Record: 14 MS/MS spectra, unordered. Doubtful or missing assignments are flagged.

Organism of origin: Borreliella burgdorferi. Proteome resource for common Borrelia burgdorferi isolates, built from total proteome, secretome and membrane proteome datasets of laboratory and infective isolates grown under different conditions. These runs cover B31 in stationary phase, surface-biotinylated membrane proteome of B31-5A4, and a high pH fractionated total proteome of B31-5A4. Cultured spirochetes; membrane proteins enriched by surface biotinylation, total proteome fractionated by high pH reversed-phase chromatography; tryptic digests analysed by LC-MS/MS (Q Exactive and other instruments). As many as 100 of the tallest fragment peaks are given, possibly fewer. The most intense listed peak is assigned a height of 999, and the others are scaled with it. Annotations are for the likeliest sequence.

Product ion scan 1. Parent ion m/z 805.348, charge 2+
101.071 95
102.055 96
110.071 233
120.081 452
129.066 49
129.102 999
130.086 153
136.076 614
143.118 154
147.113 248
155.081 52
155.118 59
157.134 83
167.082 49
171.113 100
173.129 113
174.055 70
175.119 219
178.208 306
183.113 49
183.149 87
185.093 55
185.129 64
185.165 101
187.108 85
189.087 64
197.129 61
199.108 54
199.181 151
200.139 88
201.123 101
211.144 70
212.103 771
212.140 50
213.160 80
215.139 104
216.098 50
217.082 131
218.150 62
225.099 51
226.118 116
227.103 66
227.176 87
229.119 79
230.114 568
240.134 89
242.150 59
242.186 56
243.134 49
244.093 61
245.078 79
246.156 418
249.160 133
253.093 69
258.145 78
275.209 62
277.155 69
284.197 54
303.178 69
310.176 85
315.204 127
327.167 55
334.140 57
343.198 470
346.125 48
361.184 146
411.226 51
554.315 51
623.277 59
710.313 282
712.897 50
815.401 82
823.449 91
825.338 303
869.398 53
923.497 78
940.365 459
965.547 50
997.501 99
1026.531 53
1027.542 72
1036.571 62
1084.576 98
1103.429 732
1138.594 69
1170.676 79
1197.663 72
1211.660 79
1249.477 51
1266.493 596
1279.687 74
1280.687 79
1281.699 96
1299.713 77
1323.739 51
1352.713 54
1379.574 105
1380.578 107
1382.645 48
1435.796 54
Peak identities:
y9	1103.429
immonium Y	136.076
y10	1266.493
y8	940.365
immonium F	120.081
y2	246.156
y7	825.338
y6	710.313
y1	175.119
y3	361.184
y11 isotope	1380.578
y11	1379.574
a2	201.123
a1	102.055
b2	229.119
y5	623.277
y10-NH3	1249.477
Leading candidate: [Acetyl]-SVLYYDDSFDDAR as its M+2 isotope 99%
Share of listed intensity explained: 34% | Bond coverage: 10 of 12

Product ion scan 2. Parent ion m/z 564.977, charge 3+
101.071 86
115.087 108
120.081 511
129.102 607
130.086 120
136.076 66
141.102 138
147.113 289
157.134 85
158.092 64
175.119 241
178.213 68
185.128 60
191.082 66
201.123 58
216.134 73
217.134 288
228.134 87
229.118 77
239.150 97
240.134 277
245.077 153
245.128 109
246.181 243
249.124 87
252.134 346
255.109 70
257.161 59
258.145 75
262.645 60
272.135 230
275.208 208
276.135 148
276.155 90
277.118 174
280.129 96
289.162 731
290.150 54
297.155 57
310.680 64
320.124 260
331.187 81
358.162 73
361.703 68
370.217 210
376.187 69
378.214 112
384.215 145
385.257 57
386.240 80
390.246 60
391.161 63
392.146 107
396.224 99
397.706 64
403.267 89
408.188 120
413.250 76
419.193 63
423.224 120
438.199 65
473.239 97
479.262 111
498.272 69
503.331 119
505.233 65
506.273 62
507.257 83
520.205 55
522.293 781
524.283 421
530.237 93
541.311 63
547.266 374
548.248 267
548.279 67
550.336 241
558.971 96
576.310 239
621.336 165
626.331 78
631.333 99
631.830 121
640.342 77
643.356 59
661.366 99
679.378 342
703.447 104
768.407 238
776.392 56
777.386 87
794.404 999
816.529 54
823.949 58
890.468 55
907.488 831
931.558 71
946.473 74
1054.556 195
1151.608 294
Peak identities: none
Leading candidate: not identified

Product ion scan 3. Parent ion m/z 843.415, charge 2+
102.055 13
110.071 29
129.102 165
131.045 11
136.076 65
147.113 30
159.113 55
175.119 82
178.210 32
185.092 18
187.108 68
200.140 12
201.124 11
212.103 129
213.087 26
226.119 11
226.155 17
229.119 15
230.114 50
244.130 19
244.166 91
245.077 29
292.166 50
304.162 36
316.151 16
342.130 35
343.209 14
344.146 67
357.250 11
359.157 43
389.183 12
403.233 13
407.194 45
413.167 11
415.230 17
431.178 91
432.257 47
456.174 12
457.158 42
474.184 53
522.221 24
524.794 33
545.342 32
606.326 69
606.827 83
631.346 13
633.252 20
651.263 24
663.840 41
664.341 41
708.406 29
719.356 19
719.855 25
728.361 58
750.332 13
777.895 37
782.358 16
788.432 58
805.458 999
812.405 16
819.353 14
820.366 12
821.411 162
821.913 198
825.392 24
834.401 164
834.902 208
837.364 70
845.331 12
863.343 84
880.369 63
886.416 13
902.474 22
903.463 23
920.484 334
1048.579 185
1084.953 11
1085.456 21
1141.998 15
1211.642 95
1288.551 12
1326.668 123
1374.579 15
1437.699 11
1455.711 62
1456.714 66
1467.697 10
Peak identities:
y6	805.458
y7	920.484
y8	1048.579
y10	1326.668
y9	1211.642
y9++ isotope	606.827
y1	175.119
y9++	606.326
internal-VED	344.146
y11 isotope	1456.714
immonium Y	136.076
y11	1455.711
y6-NH3	788.432
y11++	728.361
internal-YK	292.166
y3	432.257
internal-DYK	407.194
y10++	663.840
y10++ isotope	664.341
y12++	777.895
y2	304.162
y8++	524.794
y4	545.342
y5	708.406
internal-ED	245.077
internal-DP	213.087
y11-H2O++ isotope	719.855
internal-DYKD	522.221
y7-NH3	903.463
y7-H2O	902.474
y11-H2O++	719.356
internal-KD	244.130
internal-DP-CO	185.092
y3-NH3	415.230
b2	229.119
y6++	403.233
a1	102.055
internal-PYLKE	631.346
y11-H2O	1437.699
a2	201.124
Leading candidate: [Acetyl]-SVEDYKDPYLKER as its M+2 isotope 99%
Share of listed intensity explained: 58% | Bond coverage: 12 of 12

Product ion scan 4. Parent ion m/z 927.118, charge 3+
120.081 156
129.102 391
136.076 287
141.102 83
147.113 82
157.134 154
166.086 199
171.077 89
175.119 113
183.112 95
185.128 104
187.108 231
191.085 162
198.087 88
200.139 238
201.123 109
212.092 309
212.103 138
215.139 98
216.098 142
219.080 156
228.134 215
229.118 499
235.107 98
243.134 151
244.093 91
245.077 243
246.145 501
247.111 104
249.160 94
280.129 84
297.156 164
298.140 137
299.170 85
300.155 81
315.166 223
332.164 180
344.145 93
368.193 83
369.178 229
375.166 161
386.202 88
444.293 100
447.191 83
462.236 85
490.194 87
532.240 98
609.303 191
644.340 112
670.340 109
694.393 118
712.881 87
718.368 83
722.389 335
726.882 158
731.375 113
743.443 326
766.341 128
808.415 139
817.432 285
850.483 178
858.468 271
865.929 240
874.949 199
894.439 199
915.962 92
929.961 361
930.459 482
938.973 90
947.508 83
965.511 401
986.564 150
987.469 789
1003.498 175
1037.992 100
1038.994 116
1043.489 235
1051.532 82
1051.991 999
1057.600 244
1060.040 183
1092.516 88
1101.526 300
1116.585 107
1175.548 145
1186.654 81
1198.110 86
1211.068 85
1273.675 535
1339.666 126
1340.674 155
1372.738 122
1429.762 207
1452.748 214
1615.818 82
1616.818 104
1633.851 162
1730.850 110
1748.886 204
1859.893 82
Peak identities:
b18++	1051.991
b17++	987.469
y2	246.145
y2-NH3	229.118
b16++ isotope	930.459
b8	965.511
b16++	929.961
b6	722.389
b19++	1101.526
immonium Y	136.076
internal-DE	245.077
b14++	865.929
b3	315.166
y2-H2O	228.134
b12	1452.748
b15++	894.439
b5	609.303
internal-M[Oxidation]AI	332.164
b7	850.483
b3-H2O	297.156
internal-M[Oxidation]A-CO	191.085
internal-PNY	375.166
b12++	726.882
immonium F	120.081
internal-M[Oxidation]A	219.080
b11 isotope	1340.674
internal-AI-CO	157.134
b13++	808.415
internal-PN	212.103
b3-NH3	298.140
internal-PNYLYD	766.341
b11	1339.666
a6	694.393
b14	1730.850
b11++	670.340
internal-AI	185.128
internal-VM[Oxidation]	247.111
b13 isotope	1616.818
internal-DEV	344.145
internal-DGA	244.093
b19-H2O++	1092.516
internal-DPNY	490.194
b4	462.236
internal-AIN	299.170
b12-NH3++	718.368
b8-H2O	947.508
internal-EVM[Oxidation]A	447.191
b13	1615.818
Leading candidate: KGEFFIKDPNYLYDGADEVM[Oxidation]AINI as its M+1 isotope 99%
Share of listed intensity explained: 56% | Bond coverage: 16 of 23

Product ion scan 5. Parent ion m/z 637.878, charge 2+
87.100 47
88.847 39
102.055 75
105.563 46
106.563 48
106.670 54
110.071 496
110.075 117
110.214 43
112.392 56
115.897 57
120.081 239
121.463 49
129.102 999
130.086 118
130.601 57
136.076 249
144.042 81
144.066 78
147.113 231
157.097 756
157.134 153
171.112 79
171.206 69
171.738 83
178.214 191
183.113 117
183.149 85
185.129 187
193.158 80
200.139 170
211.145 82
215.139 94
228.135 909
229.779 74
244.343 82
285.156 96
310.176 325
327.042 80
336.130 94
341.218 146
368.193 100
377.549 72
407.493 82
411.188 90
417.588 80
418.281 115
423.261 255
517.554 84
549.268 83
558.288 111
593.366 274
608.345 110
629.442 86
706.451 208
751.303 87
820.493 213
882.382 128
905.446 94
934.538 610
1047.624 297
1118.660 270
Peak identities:
y1-H2O	129.102
y8	934.538
y2	310.176
y9	1047.624
y5	593.366
y10	1118.660
y3	423.261
immonium Y	136.076
y1	147.113
y7	820.493
y6	706.451
y1-NH3	130.086
internal-NLG	285.156
Leading candidate: [Acetyl]-LALNNLGILYK as its M+1 isotope 99%
Share of listed intensity explained: 39% | Bond coverage: 9 of 10

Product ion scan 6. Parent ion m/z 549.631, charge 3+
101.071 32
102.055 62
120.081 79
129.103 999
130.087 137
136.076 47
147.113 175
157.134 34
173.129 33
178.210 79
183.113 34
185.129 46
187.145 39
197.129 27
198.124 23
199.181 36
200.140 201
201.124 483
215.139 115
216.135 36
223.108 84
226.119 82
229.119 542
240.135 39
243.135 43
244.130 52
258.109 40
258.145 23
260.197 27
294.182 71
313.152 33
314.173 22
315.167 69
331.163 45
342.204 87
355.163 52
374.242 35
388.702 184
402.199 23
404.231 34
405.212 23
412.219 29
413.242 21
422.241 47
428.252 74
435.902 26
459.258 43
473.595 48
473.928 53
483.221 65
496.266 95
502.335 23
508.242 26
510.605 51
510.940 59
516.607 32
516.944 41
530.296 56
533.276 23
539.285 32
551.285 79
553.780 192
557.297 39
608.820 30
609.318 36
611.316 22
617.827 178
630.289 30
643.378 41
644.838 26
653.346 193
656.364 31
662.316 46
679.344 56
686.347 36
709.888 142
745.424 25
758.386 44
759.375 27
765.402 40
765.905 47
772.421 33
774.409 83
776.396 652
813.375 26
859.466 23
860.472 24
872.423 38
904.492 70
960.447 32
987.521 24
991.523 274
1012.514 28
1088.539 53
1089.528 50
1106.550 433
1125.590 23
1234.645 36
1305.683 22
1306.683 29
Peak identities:
y1-H2O	129.103
y6	776.396
b2	229.119
a2	201.124
y9	1106.550
y8	991.523
internal-AK	200.140
y11++	653.346
y9++	553.780
y6++	388.702
y10++	617.827
y1	147.113
y12++	709.888
y1-NH3	130.087
internal-EI-CO	215.139
y8++	496.266
b3	342.204
y13++	774.409
internal-PQ	226.119
immonium F	120.081
y4	551.285
internal-IAKN[Deamidated]	428.252
y2	294.182
y7	904.492
internal-AKN[Deamidated]	315.167
internal-PQEQ	483.221
immonium E	102.055
y5	679.344
y12+++ isotope	473.928
y9-H2O	1088.539
internal-PQE	355.163
internal-KN[Deamidated]	244.130
y9-NH3	1089.528
y12+++	473.595
y3	422.241
y13-H2O++ isotope	765.905
y5-NH3	662.316
internal-IA	185.129
internal-KN[Deamidated]S	331.163
y6-H2O	758.386
internal-KN[Deamidated]SK	459.258
internal-EI	243.135
y13+++ isotope	516.944
y13-H2O++	765.402
internal-QE	258.109
y10	1234.645
internal-SK	216.135
y10-NH3++	609.318
internal-IA-CO	157.134
y3-H2O	404.231
internal-KN[Deamidated]S-H2O	313.152
immonium Q	101.071
y13+++	516.607
b6	656.364
y10-H2O++	608.820
internal-PQEQF	630.289
y11 isotope	1306.683
y6-NH3	759.375
y11+++	435.902
y11-NH3++	644.838
internal-AKN[Deamidated]S	402.199
y4-H2O	533.276
internal-PQ-CO	198.124
y3-NH3	405.212
y11	1305.683
internal-EIA	314.173
b4	413.242
Leading candidate: VEIAKN[Deamidated]SKPQEQFK 99%
Share of listed intensity explained: 86% | Bond coverage: 13 of 13

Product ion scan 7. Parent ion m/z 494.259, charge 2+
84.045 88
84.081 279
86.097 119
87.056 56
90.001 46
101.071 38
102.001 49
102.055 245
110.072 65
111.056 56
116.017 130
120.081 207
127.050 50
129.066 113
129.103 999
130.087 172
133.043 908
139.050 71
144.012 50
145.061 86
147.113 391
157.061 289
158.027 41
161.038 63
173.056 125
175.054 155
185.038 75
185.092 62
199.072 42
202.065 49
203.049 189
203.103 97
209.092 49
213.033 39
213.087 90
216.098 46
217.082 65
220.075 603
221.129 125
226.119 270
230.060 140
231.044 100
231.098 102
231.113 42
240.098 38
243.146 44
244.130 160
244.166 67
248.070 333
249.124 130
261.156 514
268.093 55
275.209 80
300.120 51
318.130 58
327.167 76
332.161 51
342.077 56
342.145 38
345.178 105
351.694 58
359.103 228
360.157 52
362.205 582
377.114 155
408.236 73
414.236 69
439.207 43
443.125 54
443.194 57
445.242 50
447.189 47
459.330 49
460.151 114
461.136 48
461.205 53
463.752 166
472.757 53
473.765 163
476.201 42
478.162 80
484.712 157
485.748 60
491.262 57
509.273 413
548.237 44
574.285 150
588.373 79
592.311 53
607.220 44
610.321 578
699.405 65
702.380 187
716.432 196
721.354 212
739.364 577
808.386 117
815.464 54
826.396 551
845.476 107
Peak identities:
y1-H2O	129.103
b3	362.205
b4	509.273
y1	147.113
immonium K-NH3	84.081
immonium F	120.081
y1-NH3	130.087
b2	249.124
a2	221.129
immonium L/I	86.097
immonium Q-NH3	84.045
b4-H2O	491.262
y2-NH3	332.161
b2-H2O	231.113
immonium Q	101.071
Leading candidate: TFIFQW[Oxidation]K as its M+2 isotope 60% / TFIFQ[Deamidated]W[Oxidation]K as its M+1 isotope 25%

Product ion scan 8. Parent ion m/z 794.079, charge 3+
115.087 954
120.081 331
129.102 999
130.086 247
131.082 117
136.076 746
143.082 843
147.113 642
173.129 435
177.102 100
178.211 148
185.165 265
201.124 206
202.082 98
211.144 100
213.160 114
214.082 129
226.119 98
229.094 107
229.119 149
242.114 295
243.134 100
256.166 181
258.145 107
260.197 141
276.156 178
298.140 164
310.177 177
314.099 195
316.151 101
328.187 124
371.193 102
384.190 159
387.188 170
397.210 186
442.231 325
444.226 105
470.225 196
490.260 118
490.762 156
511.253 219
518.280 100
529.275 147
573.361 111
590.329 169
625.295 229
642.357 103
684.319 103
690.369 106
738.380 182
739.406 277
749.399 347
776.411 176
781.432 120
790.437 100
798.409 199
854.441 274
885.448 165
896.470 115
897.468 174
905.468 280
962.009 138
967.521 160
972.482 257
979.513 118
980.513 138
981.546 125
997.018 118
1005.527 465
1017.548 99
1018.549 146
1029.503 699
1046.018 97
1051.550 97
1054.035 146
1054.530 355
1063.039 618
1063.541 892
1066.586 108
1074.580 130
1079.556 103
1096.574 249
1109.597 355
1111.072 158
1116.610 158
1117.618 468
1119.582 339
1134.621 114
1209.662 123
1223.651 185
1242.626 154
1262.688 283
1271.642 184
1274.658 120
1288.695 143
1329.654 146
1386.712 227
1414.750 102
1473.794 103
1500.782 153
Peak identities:
y1-H2O	129.102
y19++ isotope	1063.541
immonium Y	136.076
y9	1029.503
y1	147.113
y19++	1063.039
y18++	1005.527
y19-NH3++	1054.530
y20++	1119.582
immonium F	120.081
y16++	905.468
y8	972.482
y1-NH3	130.086
y5	625.295
y4	511.253
y3	397.210
y11	1271.642
y6	738.380
y2	310.177
y7	885.448
internal-IDS-H2O	298.140
y20-NH3++	1111.072
y19-H2O++	1054.035
y17++	962.009
y18-NH3++	997.018
y16-H2O++	896.470
internal-SLG	258.145
internal-IDS	316.151
Leading candidate: [Acetyl]-VIDSLGRPIDNKGSFLNNSYK as its M+1 isotope 90%
Share of listed intensity explained: 41% | Bond coverage: 15 of 20

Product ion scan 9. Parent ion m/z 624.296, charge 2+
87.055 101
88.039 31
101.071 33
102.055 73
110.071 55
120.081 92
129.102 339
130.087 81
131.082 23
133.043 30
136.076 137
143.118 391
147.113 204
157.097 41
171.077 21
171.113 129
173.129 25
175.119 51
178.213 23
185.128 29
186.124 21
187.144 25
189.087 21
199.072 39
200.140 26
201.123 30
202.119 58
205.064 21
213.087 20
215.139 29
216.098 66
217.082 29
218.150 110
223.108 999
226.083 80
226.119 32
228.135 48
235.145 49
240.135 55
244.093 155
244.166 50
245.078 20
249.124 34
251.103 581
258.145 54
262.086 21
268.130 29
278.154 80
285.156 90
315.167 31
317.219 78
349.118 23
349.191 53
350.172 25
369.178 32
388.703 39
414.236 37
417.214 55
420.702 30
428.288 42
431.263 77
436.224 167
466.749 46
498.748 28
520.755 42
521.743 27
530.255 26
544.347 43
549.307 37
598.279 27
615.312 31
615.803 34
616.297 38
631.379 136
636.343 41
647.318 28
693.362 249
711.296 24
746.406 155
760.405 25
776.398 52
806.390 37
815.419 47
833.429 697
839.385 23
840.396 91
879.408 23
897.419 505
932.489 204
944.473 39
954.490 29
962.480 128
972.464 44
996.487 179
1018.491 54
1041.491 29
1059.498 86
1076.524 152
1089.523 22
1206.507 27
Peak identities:
a2	223.108
y9-CH4SO	833.429
b2	251.103
y9	897.419
y1-H2O	129.102
y7	693.362
y1	147.113
y10-CH4SO	932.489
y10	996.487
y4	436.224
immonium Y	136.076
y8	840.396
y1-NH3	130.087
y2	278.154
internal-GSI-H2O	240.135
internal-GSI	258.145
y3	349.191
y8-CH4SO	776.398
y10-CH4SO++	466.749
y6	636.343
y8-CH4SO++	388.703
y5	549.307
y8++	420.702
y10++	498.748
b3	350.172
y9-H2O	879.408
internal-GM[Oxidation]GS	349.118
internal-GM[Oxidation]G	262.086
Leading candidate: SYVGM[Oxidation]GSISAMK as its M+1 isotope 99%
Share of listed intensity explained: 56% | Bond coverage: 10 of 11

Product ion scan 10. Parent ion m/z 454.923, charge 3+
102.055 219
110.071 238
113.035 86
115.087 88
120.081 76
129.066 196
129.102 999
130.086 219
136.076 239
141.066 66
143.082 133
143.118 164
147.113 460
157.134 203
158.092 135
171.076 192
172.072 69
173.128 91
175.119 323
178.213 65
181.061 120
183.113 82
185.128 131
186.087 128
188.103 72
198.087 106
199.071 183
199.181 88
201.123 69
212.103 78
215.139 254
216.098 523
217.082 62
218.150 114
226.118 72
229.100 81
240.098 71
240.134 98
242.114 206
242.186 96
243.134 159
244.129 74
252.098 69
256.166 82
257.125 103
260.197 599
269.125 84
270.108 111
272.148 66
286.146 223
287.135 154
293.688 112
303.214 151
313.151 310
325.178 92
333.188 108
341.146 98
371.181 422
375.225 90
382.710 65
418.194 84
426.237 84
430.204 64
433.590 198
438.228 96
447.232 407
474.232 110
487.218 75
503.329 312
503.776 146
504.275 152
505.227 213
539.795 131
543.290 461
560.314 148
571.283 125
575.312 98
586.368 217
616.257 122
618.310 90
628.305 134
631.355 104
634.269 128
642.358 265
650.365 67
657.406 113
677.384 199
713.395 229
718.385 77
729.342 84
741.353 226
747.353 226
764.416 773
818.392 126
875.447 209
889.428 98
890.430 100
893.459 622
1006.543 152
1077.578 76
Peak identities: none
Leading candidate: no confident match

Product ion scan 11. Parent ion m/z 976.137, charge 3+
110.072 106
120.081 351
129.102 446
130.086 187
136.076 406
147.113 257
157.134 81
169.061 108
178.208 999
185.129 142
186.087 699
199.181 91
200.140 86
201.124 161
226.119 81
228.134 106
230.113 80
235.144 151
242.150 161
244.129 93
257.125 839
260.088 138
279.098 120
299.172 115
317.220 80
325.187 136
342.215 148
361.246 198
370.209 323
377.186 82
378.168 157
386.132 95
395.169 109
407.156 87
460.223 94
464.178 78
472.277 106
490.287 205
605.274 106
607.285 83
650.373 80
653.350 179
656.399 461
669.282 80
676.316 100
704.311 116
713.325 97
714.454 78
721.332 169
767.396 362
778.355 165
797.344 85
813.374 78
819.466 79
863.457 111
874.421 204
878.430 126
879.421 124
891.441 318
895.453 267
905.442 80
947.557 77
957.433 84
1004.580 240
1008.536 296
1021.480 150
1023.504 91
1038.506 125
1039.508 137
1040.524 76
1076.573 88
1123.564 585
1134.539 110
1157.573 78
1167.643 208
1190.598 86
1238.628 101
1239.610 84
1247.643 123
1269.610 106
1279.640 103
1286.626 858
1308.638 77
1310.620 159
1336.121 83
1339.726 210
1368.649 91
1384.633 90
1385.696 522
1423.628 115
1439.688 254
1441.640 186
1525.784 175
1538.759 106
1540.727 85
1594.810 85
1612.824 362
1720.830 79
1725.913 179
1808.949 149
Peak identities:
y10	1286.626
y9	1123.564
y11	1385.696
y1-H2O	129.102
immonium Y	136.076
y6	767.396
immonium F	120.081
b9	891.441
y8	1008.536
y7	895.453
y1	147.113
y4	490.287
b9-NH3	874.421
y3	361.246
y1-NH3	130.086
b15	1441.640
y5	653.350
b7	721.332
b8	778.355
b3	242.150
internal-VYD	378.168
b10-NH3	1021.480
b2	185.129
internal-SGD	260.088
b10 isotope	1039.508
y7-NH3	878.430
b10	1038.506
y7-NH3 isotope	879.421
b7-NH3	704.311
b15-H2O	1423.628
y10-NH3	1269.610
y4-H2O	472.277
b5	460.223
internal-SGV	244.129
b14	1384.633
internal-NYE	407.156
internal-SGV-H2O	226.119
a2	157.134
b10 2nd isotope	1040.524
Leading candidate: ALGAM[Oxidation]NFGLFSGDSGVVYDLQNYETLK as its M+1 isotope 99%
Share of listed intensity explained: 46% | Bond coverage: 19 of 26

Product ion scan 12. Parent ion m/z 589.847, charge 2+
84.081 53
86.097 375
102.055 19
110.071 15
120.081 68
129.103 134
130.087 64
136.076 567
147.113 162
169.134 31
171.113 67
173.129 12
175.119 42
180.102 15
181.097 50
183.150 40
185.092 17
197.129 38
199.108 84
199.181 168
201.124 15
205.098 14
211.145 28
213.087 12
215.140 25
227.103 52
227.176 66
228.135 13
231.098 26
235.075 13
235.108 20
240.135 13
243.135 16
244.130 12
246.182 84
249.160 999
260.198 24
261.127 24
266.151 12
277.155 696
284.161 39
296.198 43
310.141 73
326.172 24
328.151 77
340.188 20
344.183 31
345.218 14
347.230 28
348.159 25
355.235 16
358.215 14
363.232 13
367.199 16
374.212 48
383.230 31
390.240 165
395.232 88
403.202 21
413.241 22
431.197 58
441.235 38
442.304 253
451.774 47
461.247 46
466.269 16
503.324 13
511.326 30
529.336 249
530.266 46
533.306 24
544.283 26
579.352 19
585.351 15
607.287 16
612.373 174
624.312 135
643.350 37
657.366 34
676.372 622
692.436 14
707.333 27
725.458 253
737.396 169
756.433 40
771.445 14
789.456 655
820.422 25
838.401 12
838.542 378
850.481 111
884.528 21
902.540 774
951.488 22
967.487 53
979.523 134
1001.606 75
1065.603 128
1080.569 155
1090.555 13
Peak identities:
a2	249.160
y8	902.540
b2	277.155
y7	789.456
y6	676.372
immonium Y	136.076
y8-CH4SO	838.542
immonium L/I	86.097
y4	442.304
y7-CH4SO	725.458
y5	529.336
y6-CH4SO	612.373
b6	737.396
internal-LI-CO	199.181
b3	390.240
y1	147.113
y1-H2O	129.103
y9	1065.603
y7++	395.232
y2	246.182
y9-CH4SO	1001.606
internal-LI	227.176
y1-NH3	130.087
internal-M[Oxidation]SPV	431.197
immonium K-NH3	84.081
internal-LIM[Oxidation]	374.212
y8++	451.774
internal-LIM[Oxidation]S	461.247
internal-PVV	296.198
internal-SPV	284.161
internal-PV	197.129
internal-PV-CO	169.134
internal-SPVV	383.230
y5-H2O	511.326
internal-IM[Oxidation]S	348.159
y9++	533.306
internal-IM[Oxidation]	261.127
y8-H2O	884.528
internal-SP	185.092
y7-H2O	771.445
b4	503.324
internal-M[Oxidation]S	235.075
y7-CH4SO++	363.232
internal-SPV-H2O	266.151
Leading candidate: LYLIM[Oxidation]SPVVK 99%
Share of listed intensity explained: 80% | Bond coverage: 8 of 9

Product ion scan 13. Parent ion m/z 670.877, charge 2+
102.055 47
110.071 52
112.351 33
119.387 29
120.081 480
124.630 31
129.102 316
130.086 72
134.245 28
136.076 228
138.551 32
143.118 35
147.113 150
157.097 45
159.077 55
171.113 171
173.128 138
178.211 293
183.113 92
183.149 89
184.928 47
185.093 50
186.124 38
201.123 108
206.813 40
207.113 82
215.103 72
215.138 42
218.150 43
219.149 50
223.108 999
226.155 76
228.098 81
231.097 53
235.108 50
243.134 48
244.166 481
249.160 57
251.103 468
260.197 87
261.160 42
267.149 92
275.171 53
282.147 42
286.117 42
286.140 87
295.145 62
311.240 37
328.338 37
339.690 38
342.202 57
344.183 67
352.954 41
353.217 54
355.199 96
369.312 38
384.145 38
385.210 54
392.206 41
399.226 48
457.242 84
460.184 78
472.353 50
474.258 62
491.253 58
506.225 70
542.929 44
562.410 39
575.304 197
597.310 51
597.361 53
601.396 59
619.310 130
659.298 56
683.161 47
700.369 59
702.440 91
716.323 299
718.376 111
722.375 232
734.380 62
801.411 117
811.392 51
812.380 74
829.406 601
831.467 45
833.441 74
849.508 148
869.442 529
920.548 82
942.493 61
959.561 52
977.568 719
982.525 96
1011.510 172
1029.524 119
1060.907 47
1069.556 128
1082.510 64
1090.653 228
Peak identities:
y7	869.442
y2	244.166
immonium F	120.081
y1-H2O	129.102
y6	722.375
y5	575.304
y1	147.113
y9	1069.556
y3-H2O	355.199
y8	982.525
y2-H2O	226.155
y1-NH3	130.086
y4	474.258
immonium E	102.055
Leading candidate: [Acetyl]-ILSIFFTTEPK as its M+3 isotope 99%
Share of listed intensity explained: 25% | Bond coverage: 8 of 10

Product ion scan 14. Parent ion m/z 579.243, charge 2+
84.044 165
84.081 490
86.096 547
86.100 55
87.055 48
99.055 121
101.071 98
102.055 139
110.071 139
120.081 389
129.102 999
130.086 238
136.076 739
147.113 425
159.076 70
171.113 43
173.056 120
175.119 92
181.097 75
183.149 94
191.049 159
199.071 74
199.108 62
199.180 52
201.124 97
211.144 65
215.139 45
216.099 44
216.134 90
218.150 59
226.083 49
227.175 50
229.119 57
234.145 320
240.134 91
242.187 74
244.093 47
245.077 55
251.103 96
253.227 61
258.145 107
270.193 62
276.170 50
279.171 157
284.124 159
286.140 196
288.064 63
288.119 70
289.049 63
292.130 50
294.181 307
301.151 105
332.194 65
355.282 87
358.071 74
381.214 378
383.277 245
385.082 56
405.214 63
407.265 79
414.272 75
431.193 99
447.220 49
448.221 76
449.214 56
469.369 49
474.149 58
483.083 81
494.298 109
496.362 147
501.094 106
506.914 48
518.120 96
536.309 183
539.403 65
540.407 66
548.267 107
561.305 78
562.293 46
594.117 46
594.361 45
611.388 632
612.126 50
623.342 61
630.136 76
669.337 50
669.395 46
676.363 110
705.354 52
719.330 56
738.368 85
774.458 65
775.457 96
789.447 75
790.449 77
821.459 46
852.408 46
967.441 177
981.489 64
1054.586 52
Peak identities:
y1-H2O	129.102
immonium L/I	86.096
immonium K-NH3	84.081
y1	147.113
immonium F	120.081
y3	381.214
y2	234.145
y1-NH3	130.086
y8	967.441
immonium E-H2O	84.044
immonium E	102.055
y4	494.298
y2-H2O	216.134
y6	738.368
y5	623.342
internal-DNDE	474.149
immonium N	87.055
y7	852.408
Leading candidate: [Acetyl]-M[Oxidation]DNDEIFSK as its M+1 isotope 99%
Share of listed intensity explained: 37% | Bond coverage: 8 of 8